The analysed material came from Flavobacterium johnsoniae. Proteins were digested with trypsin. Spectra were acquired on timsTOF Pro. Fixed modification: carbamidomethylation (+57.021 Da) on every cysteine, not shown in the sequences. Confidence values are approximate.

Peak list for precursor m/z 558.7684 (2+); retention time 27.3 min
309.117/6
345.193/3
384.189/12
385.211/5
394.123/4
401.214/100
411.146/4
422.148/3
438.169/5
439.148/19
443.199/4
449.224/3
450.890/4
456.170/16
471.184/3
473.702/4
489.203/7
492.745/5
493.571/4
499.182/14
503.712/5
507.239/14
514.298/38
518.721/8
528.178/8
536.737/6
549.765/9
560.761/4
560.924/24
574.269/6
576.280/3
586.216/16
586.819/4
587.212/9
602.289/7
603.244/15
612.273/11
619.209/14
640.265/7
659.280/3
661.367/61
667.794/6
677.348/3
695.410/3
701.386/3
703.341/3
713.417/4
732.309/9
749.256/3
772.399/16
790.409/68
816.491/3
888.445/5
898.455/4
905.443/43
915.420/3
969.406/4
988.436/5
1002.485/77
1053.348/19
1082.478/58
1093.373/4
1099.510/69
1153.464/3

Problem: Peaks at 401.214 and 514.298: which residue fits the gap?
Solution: Peak-to-peak difference 113.084; matches leucine or isoleucine (L/I), residue mass 113.084.

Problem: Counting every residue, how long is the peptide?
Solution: Residues: 9.

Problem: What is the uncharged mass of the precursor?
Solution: The expression (m/z − 1.00728) × 2 evaluates to 1115.522 Da.

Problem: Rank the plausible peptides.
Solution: NPDEFIPER
Confidence in the match: 0.99

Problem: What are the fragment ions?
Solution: y3 401.214; y4 514.298; y5 661.367; y6 790.409; y7 905.443; y8 1002.485; b4 456.170; b5 603.244; y3-17 384.189; y6-18 772.399; y8-18(2+) 492.745; b3-18 309.117; b4-17 439.148; b5-17 586.216; p-18(2+) 549.765

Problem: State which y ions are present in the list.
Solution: y3, y4, y5, y6, y7 and y8.